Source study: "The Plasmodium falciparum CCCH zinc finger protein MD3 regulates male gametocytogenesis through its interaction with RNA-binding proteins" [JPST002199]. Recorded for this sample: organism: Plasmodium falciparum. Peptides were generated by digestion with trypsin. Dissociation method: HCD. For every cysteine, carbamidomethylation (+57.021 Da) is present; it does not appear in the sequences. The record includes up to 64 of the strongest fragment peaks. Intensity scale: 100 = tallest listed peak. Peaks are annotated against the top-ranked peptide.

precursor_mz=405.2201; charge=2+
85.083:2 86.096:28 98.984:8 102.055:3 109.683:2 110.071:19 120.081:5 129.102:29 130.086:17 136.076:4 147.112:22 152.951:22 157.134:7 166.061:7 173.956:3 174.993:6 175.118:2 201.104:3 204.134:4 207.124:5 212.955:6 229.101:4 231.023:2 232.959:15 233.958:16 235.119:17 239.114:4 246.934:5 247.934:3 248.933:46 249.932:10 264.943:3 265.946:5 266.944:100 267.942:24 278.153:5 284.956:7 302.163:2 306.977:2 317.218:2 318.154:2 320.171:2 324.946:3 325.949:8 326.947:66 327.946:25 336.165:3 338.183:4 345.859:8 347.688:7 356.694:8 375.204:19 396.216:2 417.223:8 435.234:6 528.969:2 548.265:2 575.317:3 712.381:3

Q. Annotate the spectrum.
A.
* 110.071 = H immonium
* 129.102 = y1-H2O
* 130.086 = y1-NH3
* 147.112 = y1
* 207.124 = a2
* 235.119 = b2
* 278.153 = y2
* 318.154 = b3-H2O
* 320.171 = internal-HTV-H2O
* 336.165 = b3
* 338.183 = internal-HTV
* 347.688 = y6-H2O²⁺
* 356.694 = y6²⁺
* 375.204 = y3
* 396.216 = precursor-H2O²⁺
* 417.223 = b4-H2O
* 435.234 = b4
* 575.317 = y5
* 712.381 = y6

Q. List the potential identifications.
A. PHTVPMK
Estimated probability: 99%

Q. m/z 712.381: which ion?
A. m/z 712.381 = y6; the last 6 residues (HTVPMK), charge 1+.

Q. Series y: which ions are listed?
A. y1, y2, y3, y5 and y6.